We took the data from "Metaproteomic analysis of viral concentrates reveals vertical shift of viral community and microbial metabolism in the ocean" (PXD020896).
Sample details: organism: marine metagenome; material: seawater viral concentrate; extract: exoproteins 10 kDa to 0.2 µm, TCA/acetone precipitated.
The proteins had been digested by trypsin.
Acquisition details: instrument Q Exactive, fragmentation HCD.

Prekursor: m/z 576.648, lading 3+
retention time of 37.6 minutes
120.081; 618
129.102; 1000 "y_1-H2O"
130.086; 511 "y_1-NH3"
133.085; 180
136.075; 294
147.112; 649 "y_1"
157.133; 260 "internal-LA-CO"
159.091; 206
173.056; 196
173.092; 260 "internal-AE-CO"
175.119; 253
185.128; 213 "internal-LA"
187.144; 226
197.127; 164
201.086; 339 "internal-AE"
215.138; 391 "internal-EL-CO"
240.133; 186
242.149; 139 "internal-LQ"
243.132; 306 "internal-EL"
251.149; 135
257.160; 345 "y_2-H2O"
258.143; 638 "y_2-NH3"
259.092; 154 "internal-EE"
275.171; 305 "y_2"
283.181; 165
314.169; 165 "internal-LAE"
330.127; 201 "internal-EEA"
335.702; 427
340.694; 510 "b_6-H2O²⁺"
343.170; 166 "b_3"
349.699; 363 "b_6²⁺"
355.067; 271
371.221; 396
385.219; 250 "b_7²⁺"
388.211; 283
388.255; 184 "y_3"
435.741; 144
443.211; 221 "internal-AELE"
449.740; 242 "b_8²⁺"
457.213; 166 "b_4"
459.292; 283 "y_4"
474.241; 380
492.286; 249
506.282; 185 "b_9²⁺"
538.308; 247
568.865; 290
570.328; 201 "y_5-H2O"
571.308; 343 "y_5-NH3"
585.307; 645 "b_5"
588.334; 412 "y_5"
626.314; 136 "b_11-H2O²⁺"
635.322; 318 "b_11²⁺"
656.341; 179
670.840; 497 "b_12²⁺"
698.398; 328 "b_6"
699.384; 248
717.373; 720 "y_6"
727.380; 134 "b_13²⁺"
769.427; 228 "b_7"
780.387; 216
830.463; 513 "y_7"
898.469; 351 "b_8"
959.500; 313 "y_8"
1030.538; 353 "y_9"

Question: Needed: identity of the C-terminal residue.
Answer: The residue is lysine (K).

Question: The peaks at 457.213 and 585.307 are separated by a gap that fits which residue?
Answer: Subtraction gives 128.094, which matches the residue mass of lysine (K) (128.095).

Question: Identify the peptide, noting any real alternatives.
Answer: DARNKLAELEEALQK - high

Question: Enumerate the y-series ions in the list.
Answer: y1, y2, y3, y4, y5, y6, y7, y8 and y9.